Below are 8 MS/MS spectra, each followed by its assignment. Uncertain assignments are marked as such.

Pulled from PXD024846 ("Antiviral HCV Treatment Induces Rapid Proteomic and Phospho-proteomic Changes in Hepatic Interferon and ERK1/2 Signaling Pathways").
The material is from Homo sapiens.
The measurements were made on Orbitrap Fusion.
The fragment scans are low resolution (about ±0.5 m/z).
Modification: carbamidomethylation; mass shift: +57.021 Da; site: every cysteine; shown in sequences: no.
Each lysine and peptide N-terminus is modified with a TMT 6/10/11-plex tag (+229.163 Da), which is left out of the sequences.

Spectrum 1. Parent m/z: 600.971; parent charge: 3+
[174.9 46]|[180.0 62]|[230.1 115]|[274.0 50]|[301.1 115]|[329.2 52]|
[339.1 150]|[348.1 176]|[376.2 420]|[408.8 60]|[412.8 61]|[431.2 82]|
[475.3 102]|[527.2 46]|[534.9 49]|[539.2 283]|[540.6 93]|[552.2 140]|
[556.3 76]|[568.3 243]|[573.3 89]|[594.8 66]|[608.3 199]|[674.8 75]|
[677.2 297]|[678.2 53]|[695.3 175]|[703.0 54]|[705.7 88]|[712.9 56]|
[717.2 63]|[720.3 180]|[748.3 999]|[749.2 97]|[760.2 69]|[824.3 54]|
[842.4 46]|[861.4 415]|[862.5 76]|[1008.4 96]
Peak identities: 301.1 a1 | 329.2 b1 | 348.1 y4-H3PO4++ | 376.2 y1 | 431.2 b6++ | 539.2 y2 | 552.2 y7-H3PO4++ | 568.3 p-H3PO4+++ | 573.3 a4 | 608.3 y3-H3PO4 | 695.3 y4-H3PO4 | 748.3 b5 | 749.2 b5 M+1 | 842.4 y5-H3PO4 | 861.4 b6 | 862.5 b6 M+1 | 1008.4 b7
Proposed sequence: VNTGFLM(+15.99)SS(+79.97)YK (fair, 70%) / VNTGFLM(+15.99)S(+79.97)SYK (speculative, 30%)
The peaks do not settle the modification site.
Precursor neutral mass: 1799.891 Da

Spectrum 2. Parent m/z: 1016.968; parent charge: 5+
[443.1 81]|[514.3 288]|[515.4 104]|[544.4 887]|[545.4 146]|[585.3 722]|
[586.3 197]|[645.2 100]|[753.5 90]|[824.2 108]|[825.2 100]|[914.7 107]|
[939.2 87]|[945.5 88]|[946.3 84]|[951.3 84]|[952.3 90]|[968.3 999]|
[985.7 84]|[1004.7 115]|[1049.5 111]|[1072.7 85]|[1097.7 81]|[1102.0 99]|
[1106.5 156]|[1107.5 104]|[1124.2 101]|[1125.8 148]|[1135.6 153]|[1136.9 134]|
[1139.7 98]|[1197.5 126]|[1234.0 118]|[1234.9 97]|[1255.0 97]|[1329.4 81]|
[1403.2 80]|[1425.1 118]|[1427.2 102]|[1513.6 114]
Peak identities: none
Proposed sequence: no confident match
Precursor neutral mass: 5079.804 Da

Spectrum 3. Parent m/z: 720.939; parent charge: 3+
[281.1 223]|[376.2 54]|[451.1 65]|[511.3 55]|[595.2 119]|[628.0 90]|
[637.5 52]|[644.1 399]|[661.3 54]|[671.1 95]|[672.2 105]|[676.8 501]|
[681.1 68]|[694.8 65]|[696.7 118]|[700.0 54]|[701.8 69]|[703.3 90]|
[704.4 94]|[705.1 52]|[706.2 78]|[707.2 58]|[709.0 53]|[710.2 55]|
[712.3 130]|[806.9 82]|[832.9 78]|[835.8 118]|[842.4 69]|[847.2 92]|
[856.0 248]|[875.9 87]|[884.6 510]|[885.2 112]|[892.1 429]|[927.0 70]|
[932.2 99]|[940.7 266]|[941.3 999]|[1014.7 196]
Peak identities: none
Proposed sequence: no reliable match
Precursor neutral mass: 2159.795 Da

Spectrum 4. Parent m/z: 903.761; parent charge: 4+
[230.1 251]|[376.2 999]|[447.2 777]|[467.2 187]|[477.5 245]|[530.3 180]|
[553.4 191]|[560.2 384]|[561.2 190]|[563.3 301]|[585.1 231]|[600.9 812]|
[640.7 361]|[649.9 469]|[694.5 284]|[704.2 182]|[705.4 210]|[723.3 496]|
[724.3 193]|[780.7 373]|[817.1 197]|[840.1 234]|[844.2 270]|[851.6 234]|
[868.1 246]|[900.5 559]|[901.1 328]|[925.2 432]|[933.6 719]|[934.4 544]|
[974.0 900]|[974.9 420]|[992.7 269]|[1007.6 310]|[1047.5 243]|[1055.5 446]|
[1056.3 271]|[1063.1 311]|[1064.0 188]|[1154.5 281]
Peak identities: 376.2 y1 | 447.2 y2 | 467.2 y6++ | 560.2 y3 | 561.2 y3 M+1 | 649.9 b11+++ | 704.2 b12+++ | 705.4 y4-H2O | 723.3 y4 | 724.3 y4 M+1 | 844.2 b9++ or b3 | 851.6 b10-H3PO4++ | 900.5 b10++ | 925.2 b11-H3PO4++ | 933.6 y6 | 934.4 y6 M+1 | 974.0 b11++ | 1047.5 y7 | 1055.5 b12++ | 1063.1 b13-H3PO4++
Proposed sequence: RKTLET(+79.97)YQQLFYLLQTNPLYLAK (tentative, 60%) / RKT(+79.97)LETYQQLFYLLQTNPLYLAK (tentative, 40%)
The peaks do not settle the modification site.
Precursor neutral mass: 3611.015 Da

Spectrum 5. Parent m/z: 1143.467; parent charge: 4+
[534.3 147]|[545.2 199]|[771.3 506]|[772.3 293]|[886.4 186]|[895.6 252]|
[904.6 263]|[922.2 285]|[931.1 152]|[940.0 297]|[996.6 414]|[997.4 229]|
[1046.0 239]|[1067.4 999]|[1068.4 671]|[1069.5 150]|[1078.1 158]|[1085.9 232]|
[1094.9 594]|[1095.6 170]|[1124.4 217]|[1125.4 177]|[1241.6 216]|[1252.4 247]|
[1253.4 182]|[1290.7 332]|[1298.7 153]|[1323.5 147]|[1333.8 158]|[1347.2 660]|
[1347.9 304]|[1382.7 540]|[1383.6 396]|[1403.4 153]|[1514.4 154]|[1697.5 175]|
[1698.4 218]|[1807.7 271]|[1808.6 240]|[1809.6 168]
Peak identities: none
Proposed sequence: not identified
Precursor neutral mass: 4569.839 Da

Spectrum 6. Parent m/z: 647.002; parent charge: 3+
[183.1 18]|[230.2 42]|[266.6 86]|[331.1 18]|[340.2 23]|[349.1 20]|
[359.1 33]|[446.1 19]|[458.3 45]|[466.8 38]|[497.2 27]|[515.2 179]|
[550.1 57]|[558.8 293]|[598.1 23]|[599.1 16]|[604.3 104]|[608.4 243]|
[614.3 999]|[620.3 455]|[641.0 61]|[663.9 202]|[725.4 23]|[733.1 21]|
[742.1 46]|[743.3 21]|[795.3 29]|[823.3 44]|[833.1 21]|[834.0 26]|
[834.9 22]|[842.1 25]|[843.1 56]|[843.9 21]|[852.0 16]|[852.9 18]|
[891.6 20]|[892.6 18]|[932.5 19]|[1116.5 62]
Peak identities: 266.6 y2++ | 466.8 y6++ | 515.2 b3-H3PO4 | 558.8 y8++ | 598.1 b10-H3PO4++ | 614.3 p-H3PO4+++ | 641.0 p-H2O+++ | 663.9 y10++ | 725.4 b5-H3PO4 | 733.1 b12-H3PO4++ | 742.1 y12-H3PO4++ | 795.3 a5 | 823.3 b5 | 932.5 y6 | 1116.5 y8
Proposed sequence: ESS(+79.97)PIPSPTSDRK (good, 95%)
Monoisotopic mass: 1937.9865 Da
Precursor neutral mass: 1937.984 Da
Residues the ladder does not order: E1-S3, P4-I5, P6-S7, P8-D11, R12-K13

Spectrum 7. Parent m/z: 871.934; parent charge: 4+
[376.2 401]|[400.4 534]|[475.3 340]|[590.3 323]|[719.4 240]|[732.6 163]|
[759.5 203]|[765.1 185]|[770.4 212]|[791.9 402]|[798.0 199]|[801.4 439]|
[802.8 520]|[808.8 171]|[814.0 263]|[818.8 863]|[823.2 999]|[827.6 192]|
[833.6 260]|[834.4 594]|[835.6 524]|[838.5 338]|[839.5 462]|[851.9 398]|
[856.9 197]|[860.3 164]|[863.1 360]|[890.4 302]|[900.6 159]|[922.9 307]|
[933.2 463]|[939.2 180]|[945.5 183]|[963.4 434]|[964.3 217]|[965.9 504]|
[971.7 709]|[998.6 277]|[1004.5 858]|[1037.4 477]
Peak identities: none
Proposed sequence: not identified
Precursor neutral mass: 3483.707 Da

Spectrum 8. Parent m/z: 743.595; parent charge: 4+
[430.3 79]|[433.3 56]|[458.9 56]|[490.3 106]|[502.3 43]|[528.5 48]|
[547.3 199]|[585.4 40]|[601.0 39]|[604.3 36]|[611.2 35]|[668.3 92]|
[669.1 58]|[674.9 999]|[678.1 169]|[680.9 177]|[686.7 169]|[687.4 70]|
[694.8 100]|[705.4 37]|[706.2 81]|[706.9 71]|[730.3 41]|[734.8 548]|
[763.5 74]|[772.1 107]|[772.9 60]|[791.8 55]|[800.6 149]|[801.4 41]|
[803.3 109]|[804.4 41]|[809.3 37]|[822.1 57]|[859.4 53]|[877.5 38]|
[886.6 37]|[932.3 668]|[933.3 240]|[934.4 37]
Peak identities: none
Proposed sequence: unknown
Precursor neutral mass: 2970.351 Da